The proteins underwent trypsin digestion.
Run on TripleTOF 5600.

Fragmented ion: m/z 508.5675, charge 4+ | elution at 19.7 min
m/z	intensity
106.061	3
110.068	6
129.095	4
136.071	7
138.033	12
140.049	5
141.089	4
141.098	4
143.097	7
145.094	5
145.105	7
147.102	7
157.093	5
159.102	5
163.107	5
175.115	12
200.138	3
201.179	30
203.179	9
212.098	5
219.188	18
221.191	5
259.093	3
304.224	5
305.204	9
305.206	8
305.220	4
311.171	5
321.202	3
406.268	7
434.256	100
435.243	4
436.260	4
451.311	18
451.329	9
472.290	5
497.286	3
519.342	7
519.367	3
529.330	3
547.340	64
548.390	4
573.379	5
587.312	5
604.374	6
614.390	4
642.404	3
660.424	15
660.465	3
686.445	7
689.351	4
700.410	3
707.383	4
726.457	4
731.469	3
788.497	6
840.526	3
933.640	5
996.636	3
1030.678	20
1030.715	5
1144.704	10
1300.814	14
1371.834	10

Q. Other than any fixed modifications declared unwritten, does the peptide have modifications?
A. Yes, the peptide bears an iTRAQ 8-plex tag on the N-terminus and an iTRAQ 8-plex tag on K12.

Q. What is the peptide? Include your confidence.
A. {"[iTRAQ8plex]-EIIAGVNPNVIK[iTRAQ8plex]R": 0.99}

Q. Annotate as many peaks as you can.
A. 311.171 [VNP internal], 434.256 [b1], 519.342 [a2], 529.330 [b2-H2O], 547.340 [b2], 642.404 [b3-H2O], 660.424 [b3], 731.469 [b4], 788.497 [b5], 1030.678 [y6], 1144.704 [y7], 1300.814 [y9], 1371.834 [y10]

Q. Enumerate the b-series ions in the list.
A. b1, b2, b3, b4 and b5.